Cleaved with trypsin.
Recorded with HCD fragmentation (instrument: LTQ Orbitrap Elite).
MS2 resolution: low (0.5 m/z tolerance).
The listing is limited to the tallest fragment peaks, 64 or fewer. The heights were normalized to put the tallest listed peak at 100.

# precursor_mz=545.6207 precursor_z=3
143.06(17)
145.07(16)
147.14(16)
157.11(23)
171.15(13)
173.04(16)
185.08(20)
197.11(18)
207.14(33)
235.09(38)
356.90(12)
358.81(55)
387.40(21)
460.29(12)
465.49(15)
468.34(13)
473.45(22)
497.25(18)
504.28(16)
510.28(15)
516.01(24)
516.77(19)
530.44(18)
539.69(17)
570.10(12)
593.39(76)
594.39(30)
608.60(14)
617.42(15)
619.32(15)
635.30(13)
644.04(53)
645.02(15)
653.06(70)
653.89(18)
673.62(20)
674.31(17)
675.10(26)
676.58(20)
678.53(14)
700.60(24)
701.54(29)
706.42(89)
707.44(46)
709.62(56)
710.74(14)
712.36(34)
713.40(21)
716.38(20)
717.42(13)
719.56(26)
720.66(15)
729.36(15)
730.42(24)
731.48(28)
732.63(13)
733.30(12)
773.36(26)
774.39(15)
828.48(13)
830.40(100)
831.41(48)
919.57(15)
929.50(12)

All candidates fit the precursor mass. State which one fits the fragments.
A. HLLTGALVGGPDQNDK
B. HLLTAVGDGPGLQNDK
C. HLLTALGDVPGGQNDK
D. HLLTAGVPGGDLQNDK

The peptide is HLLTGALVGGPDQNDK (A).

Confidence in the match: 0.99
Labelled peaks: y8 830.40, b7 706.42, b6 593.39, y6 2+ 358.81, y8 isotope 831.41, b7 isotope 707.44, b6 isotope 594.39, y7 773.36, y7 2+ 387.40, y6 716.38, y1 147.14, y4 504.28, y7 isotope 774.39, y9 2+ or b4 465.49, b10 919.57, y5 619.32, b14-H2O 2+ or a7 678.53, b10 2+ 460.29, y9 929.50